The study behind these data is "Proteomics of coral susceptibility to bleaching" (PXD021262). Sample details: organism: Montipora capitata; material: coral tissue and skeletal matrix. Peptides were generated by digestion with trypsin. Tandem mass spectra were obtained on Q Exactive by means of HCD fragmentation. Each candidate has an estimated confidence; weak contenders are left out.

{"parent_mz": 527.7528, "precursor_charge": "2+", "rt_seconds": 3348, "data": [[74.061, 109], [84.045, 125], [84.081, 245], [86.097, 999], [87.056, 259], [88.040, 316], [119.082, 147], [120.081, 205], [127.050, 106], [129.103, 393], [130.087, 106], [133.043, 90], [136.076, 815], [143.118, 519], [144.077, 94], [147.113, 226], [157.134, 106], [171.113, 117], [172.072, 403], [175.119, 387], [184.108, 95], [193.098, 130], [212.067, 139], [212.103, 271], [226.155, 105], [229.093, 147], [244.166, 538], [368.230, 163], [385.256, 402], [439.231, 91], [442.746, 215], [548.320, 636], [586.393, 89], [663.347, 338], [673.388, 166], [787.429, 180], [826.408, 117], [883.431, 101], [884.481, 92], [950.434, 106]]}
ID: NGGYDYPLR (confidence 99%)
Molecular formula: C47H67N13O15
Calculated mass: 1053.4880 Da
Error: +2.9 ppm
Matched intensity: 54%
Order taken from the database: N1-G2, P7-L8
Assigned peaks: 86.097 (immonium L/I), 136.076 (immonium Y), 548.320 (y4), 172.072 (b2), 385.256 (y3), 175.119 (y1), 663.347 (y5), 88.040 (immonium D), 87.056 (a1), 368.230 (y3-NH3), 229.093 (b3), 212.067 (b3-NH3), 826.408 (y6), 883.431 (y7), 144.077 (a2)